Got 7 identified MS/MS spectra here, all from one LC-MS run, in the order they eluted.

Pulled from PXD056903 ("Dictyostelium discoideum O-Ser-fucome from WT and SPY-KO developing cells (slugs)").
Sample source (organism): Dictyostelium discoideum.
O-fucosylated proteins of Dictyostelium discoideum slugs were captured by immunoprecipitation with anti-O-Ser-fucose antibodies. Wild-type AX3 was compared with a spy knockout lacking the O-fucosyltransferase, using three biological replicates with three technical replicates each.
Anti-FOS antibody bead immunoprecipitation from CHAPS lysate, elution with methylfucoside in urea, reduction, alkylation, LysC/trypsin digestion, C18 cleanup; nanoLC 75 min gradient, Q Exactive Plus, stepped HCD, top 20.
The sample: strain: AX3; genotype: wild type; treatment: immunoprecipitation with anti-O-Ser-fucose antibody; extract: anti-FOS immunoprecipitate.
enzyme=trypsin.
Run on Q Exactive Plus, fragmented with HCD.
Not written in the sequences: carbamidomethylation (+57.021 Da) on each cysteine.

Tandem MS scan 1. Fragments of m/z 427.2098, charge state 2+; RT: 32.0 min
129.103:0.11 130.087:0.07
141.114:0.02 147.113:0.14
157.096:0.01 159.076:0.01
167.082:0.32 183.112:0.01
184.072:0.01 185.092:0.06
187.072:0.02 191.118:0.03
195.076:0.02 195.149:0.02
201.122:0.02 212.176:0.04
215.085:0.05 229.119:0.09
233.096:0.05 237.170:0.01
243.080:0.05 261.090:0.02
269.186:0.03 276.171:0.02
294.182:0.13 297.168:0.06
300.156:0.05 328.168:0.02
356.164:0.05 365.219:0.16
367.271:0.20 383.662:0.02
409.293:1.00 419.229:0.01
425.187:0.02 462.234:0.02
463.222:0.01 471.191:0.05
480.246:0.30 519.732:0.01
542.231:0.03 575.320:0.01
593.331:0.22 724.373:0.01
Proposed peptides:
1) EMLDAFK (prob. 99%)
Monoisotopic mass: 852.4051 Da | Bond coverage: 6 of 6 | Protein match: Myosin, essential light chain (mlcE, P09402)
Peak identities: 129.103 -> y1-H2O; 130.087 -> y1-NH3; 147.113 -> y1; 233.096 -> a2; 243.080 -> b2-H2O; 261.090 -> b2; 276.171 -> y2-H2O; 294.182 -> y2; 297.168 -> y5++; 300.156 -> int LDA; 356.164 -> b3-H2O; 365.219 -> y3; 462.234 -> y4-H2O; 463.222 -> y4-NH3; 471.191 -> b4-H2O; 480.246 -> y4; 542.231 -> b5-H2O; 575.320 -> y5-H2O; 593.331 -> y5; 724.373 -> y6

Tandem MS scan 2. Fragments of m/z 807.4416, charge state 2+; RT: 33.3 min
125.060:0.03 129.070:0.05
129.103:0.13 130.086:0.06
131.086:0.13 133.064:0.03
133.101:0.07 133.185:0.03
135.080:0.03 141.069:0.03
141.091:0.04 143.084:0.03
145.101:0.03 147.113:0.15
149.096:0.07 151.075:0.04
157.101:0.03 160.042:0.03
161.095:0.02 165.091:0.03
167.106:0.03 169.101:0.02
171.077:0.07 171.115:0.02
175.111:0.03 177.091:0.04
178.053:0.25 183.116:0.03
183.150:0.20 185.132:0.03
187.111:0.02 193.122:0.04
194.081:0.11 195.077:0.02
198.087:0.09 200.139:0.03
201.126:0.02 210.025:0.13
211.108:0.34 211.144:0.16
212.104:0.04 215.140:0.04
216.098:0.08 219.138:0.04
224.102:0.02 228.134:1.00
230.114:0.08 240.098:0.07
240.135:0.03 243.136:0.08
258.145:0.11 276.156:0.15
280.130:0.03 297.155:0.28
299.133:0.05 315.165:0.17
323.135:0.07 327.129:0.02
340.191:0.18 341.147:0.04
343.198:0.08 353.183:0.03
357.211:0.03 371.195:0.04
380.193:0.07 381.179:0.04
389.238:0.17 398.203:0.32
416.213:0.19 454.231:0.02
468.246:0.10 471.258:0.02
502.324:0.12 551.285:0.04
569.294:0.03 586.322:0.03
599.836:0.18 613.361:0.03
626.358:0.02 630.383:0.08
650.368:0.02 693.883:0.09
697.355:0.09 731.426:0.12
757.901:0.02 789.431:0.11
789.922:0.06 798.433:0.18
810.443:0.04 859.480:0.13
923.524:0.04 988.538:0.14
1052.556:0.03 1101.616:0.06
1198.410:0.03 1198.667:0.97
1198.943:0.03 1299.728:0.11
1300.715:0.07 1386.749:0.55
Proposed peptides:
1) VQSTPLEQTQLLEK (prob. 99%)
Monoisotopic mass: 1612.8672 Da | Bond coverage: 13 of 13 | Protein match: WAPL domain-containing protein (DDB_G0281709, Q54TJ5)
Peak identities: 129.103 -> y1-H2O; 130.086 -> y1-NH3; 147.113 -> y1; 183.150 -> int PL-CO; 198.087 -> int QS-H2O; 200.139 -> a2; 211.108 -> b2-NH3; 211.144 -> int PL; 212.104 -> int QT-H2O; 215.140 -> int LE-CO; 216.098 -> int QS; 228.134 -> b2; 230.114 -> int QT; 243.136 -> int LE; 258.145 -> y2-H2O; 276.156 -> y2; 297.155 -> b3-H2O; 315.165 -> b3; 343.198 -> int TQL; 353.183 -> int LEQ-H2O; 371.195 -> int LEQ; 389.238 -> y3; 398.203 -> b4-H2O; 416.213 -> b4; 468.246 -> int PLEQ; 471.258 -> int QTQL; 502.324 -> y4; 569.294 -> int PLEQT; 599.836 -> y10++; 613.361 -> y5-NH3; 626.358 -> b6; 630.383 -> y5; 650.368 -> y11++; 693.883 -> y12++; 697.355 -> int PLEQTQ; 731.426 -> y6; 757.901 -> y13++; 798.433 -> p-H2O++; 859.480 -> y7; 988.538 -> y8; 1101.616 -> y9; 1198.667 -> y10; 1299.728 -> y11; 1386.749 -> y12

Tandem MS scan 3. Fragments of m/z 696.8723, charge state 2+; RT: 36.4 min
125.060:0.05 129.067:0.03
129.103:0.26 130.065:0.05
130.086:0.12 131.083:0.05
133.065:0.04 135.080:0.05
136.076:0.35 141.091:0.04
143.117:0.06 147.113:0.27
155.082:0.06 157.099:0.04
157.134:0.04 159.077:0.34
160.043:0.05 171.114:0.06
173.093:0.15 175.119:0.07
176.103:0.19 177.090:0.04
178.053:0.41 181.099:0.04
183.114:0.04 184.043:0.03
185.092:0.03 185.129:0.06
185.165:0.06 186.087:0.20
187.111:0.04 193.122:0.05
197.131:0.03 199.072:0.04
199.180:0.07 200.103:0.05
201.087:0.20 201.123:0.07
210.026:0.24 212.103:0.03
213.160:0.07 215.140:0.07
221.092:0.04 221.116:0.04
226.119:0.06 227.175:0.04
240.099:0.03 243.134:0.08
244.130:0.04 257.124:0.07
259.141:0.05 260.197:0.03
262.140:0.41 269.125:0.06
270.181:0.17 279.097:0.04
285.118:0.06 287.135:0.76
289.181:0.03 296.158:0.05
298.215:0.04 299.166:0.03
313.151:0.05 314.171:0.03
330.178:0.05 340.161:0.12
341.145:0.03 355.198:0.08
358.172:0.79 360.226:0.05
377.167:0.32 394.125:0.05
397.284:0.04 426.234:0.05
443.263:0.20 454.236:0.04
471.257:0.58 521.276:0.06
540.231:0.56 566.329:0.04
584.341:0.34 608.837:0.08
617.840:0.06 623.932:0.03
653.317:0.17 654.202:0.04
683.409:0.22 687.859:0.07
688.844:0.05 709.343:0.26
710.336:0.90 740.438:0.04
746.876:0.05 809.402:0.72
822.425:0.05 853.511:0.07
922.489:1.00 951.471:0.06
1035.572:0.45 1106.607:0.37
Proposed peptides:
1) TGQAIIVGIYDDK (prob. 99%)
Monoisotopic mass: 1391.7296 Da | Bond coverage: 11 of 12 | Protein match: Profilin-1 (proA, P26199)
Peak identities: 129.103 -> y1-H2O; 130.086 -> y1-NH3; 131.083 -> a2; 136.076 -> Imm-Y; 143.117 -> int GI-CO; 147.113 -> y1; 157.134 -> int AI-CO; 159.077 -> b2; 171.114 -> int GI; 185.129 -> int AI; 185.165 -> int IV-CO; 186.087 -> int GQ; 199.180 -> int II-CO; 200.103 -> int QA; 213.160 -> int IV; 227.175 -> int II; 244.130 -> y2-H2O; 257.124 -> int GQA; 259.141 -> a3; 262.140 -> y2; 269.125 -> b3-H2O; 270.181 -> int IVG; 279.097 -> int YD; 287.135 -> b3; 298.215 -> int AII; 330.178 -> a4; 340.161 -> b4-H2O; 341.145 -> b4-NH3; 358.172 -> b4; 377.167 -> y3; 394.125 -> int YDD; 397.284 -> int AIIV; 443.263 -> a5; 471.257 -> b5; 540.231 -> y4; 566.329 -> b6-H2O; 584.341 -> b6; 608.837 -> y11-H2O++; 617.840 -> y11++; 653.317 -> y5; 683.409 -> b7; 710.336 -> y6; 809.402 -> y7; 853.511 -> b9; 922.489 -> y8; 1035.572 -> y9; 1106.607 -> y10

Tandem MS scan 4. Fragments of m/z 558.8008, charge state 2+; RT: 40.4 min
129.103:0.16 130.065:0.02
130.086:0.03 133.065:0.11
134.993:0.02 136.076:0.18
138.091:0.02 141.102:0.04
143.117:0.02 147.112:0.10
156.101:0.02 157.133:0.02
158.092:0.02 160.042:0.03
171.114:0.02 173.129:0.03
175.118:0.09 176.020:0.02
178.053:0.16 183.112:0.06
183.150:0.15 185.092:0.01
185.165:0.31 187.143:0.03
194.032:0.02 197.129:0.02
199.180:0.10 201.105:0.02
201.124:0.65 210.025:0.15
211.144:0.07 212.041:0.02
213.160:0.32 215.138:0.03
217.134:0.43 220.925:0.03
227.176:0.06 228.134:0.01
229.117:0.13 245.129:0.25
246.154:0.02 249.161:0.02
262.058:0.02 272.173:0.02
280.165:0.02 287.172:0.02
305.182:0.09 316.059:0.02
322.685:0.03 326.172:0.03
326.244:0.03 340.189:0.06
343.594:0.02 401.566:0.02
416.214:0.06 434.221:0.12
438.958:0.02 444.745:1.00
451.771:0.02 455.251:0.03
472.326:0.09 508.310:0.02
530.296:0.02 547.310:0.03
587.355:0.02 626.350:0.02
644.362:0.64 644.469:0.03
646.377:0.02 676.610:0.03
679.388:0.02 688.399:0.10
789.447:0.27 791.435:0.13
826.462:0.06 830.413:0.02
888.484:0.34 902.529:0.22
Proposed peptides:
1) DLPFPIEGTK (prob. 99%)
Monoisotopic mass: 1115.5863 Da | Bond coverage: 7 of 9 | Protein match: RCR-type E3 ubiquitin transferase (DDB_G0284853, Q54P29)
Peak identities: 129.103 -> y1-H2O; 130.086 -> y1-NH3; 147.112 -> y1; 183.150 -> int LP-CO; 201.124 -> a2; 211.144 -> int LP; 217.134 -> int PF-CO; 229.117 -> b2; 245.129 -> int PF; 287.172 -> y3-H2O; 305.182 -> y3; 322.685 -> y6++; 326.172 -> b3; 340.189 -> int PIE; 416.214 -> y4-H2O; 434.221 -> y4; 444.745 -> y8++; 547.310 -> y5; 626.350 -> y6-H2O; 644.362 -> y6; 791.435 -> y7; 888.484 -> y8
Further peaks fit a co-eluting peptide: VLITTDILAR, 2+, precursor 557.85. Ions: 175.118 -> y1; 213.160 -> b2; 246.154 -> y2; 326.244 -> b3; 472.326 -> y4; 587.355 -> y5; 688.399 -> y6; 789.447 -> y7; 902.529 -> y8

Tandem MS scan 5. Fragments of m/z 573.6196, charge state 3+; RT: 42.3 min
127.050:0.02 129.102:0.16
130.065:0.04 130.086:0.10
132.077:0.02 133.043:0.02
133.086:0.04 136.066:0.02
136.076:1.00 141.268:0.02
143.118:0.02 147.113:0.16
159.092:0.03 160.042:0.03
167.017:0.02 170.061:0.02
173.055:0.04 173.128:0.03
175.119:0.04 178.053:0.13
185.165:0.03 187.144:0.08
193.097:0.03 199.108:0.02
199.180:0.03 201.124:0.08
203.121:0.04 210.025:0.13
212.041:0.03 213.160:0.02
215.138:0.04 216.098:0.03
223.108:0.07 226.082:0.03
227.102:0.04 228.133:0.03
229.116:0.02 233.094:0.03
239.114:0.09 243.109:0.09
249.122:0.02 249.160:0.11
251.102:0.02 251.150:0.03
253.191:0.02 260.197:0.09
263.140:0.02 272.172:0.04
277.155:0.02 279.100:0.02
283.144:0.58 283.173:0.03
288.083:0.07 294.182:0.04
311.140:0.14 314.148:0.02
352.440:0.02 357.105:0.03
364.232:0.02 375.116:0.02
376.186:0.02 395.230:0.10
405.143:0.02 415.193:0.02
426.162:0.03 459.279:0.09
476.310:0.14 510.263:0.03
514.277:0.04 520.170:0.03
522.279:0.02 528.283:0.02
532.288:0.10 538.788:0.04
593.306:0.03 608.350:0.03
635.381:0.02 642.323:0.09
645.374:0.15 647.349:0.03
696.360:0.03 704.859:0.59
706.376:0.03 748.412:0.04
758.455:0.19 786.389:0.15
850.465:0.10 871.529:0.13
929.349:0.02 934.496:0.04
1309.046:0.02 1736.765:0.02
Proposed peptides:
1) FYDGDSYIILHTFK (prob. 99%)
Monoisotopic mass: 1717.8352 Da | Bond coverage: 9 of 13 | Protein match: Severin (sevA, P10733)
Peak identities: 129.102 -> y1-H2O; 130.086 -> y1-NH3; 136.076 -> Imm-Y; 147.113 -> y1; 173.055 -> int DG; 223.108 -> int SY-CO; 233.094 -> int SY-H2O; 239.114 -> int HT; 249.122 -> int TF; 251.102 -> int SY; 251.150 -> int LH; 277.155 -> y2-NH3; 279.100 -> int YD; 283.144 -> a2; 288.083 -> int DGD; 294.182 -> y2; 311.140 -> b2; 364.232 -> int ILH; 375.116 -> int DGDS; 395.230 -> y3; 426.162 -> b3; 514.277 -> y4-H2O; 532.288 -> y4; 645.374 -> y5; 647.349 -> y11++; 704.859 -> y12++; 758.455 -> y6; 786.389 -> y13++

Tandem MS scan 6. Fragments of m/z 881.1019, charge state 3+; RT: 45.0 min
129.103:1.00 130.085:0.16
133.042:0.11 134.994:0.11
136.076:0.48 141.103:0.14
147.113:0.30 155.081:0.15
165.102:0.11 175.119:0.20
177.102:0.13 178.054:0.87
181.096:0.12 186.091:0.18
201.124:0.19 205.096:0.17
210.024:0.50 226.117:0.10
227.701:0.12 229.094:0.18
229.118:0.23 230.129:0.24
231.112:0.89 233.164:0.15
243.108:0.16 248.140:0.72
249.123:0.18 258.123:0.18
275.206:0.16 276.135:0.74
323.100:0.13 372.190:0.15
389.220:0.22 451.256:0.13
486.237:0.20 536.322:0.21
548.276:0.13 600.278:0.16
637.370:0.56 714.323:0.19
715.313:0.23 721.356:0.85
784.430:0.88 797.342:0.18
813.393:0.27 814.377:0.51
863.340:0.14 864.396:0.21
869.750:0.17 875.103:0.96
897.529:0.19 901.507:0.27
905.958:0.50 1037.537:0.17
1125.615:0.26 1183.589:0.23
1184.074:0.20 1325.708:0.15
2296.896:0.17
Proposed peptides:
1) QFLDNNVNNQEEADLIFTNFKK (prob. 99%)
Monoisotopic mass: 2640.2820 Da | Bond coverage: 11 of 21 | Protein match: Putative uncharacterized protein DDB_G0289159 (DDB_G0289159, Q54HX2)
Peak identities: 129.103 -> y1-H2O; 130.085 -> y1-NH3; 147.113 -> y1; 201.124 -> int LD-CO; 229.094 -> int NN; 229.118 -> int LD; 231.112 -> int FT-H2O; 243.108 -> int NQ; 248.140 -> a2; 249.123 -> int FT; 258.123 -> b2-H2O; 275.206 -> y2; 276.135 -> b2; 372.190 -> b3-NH3; 389.220 -> b3; 486.237 -> b4-H2O; 536.322 -> y4; 600.278 -> b5-H2O; 637.370 -> y5; 714.323 -> b6-H2O; 715.313 -> b6-NH3; 784.430 -> y6; 813.393 -> b7-H2O; 814.377 -> b7-NH3; 875.103 -> p-H2O+++; 897.529 -> y7; 905.958 -> y15++; 1125.615 -> y9; 1183.589 -> y20++; 1325.708 -> y11

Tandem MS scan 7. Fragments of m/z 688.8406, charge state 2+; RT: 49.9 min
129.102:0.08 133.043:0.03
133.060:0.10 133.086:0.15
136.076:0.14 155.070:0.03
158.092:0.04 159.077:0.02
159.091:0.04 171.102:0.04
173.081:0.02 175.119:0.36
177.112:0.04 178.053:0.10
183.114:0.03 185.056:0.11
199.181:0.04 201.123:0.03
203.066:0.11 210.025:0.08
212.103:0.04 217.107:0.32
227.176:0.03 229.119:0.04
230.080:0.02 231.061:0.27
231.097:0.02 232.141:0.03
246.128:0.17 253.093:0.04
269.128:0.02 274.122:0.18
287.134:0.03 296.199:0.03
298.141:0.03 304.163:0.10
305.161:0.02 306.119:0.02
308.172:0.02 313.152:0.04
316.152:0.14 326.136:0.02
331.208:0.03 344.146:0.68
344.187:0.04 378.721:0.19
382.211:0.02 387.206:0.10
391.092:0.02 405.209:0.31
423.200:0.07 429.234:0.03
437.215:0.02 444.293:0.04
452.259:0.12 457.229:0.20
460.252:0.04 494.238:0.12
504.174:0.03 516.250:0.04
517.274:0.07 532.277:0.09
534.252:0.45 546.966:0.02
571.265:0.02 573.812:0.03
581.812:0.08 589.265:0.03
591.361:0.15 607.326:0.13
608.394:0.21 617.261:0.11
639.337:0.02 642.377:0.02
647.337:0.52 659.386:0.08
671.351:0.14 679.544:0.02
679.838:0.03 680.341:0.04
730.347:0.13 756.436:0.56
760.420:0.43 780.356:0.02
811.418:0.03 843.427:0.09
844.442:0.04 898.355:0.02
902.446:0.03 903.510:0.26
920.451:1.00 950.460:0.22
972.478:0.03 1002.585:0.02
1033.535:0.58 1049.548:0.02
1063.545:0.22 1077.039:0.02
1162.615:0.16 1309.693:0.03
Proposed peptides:
1) DDILCLLETER (prob. 99%)
Monoisotopic mass: 1375.6653 Da | Bond coverage: 9 of 10 | Protein match: Small ribosomal subunit protein eS28 (rps28, Q54MZ5)
Peak identities: 133.043 -> Imm-C(cam); 158.092 -> y1-NH3; 175.119 -> y1; 199.181 -> int IL-CO; 201.123 -> int DI-CO; 203.066 -> a2; 227.176 -> int IL; 229.119 -> int DI; 231.061 -> b2; 231.097 -> int ET; 246.128 -> int LC-CO; 274.122 -> int LC; 287.134 -> y2-NH3; 304.163 -> y2; 316.152 -> a3; 326.136 -> b3-H2O; 344.146 -> b3; 387.206 -> int ILC; 405.209 -> y3; 429.234 -> a4; 457.229 -> b4; 516.250 -> int CLLE; 517.274 -> y8++; 534.252 -> y4; 573.812 -> y9++; 589.265 -> a5; 617.261 -> b5; 647.337 -> y5; 679.838 -> p-H2O++; 680.341 -> p-H2O++ M+1; 730.347 -> b6; 760.420 -> y6; 843.427 -> b7; 902.446 -> y7-H2O; 920.451 -> y7; 972.478 -> b8; 1033.535 -> y8